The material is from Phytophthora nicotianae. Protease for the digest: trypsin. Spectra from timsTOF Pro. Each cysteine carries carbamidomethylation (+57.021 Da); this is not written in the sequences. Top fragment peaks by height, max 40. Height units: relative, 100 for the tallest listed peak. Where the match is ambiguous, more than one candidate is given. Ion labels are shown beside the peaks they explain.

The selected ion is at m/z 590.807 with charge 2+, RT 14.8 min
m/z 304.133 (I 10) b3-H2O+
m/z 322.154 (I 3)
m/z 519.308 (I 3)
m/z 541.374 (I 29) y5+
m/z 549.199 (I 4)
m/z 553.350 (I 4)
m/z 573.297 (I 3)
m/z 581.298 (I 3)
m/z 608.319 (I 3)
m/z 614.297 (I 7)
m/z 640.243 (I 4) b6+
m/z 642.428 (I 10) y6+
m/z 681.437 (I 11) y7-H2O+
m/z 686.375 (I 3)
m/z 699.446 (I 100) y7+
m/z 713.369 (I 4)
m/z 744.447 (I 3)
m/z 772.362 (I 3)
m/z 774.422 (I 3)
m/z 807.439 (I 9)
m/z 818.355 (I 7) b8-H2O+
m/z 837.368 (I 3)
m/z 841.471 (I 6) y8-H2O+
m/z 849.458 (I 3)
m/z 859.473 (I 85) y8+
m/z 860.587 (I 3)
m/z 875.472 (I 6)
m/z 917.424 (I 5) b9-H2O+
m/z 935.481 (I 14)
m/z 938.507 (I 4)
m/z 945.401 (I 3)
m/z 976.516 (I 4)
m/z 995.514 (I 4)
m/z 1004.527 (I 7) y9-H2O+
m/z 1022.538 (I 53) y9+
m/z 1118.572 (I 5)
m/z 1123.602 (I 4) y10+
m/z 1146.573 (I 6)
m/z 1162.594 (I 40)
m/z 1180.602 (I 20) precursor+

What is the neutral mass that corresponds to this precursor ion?
It is 1179.599 Da, since (m/z − 1.00728) × 2 gives that value.

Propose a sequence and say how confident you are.
GTYCGTPVVVK 99%

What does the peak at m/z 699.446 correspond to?
The signal at m/z 699.446 corresponds to y7+, namely the last 7 residues (GTPVVVK), charge 1+.

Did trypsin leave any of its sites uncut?
It has none.

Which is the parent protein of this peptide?
Serine/threonine-protein kinase drkB (AM587_10009047, W2H680), residues 112 to 122 (not unique: other genes encoding it, 1).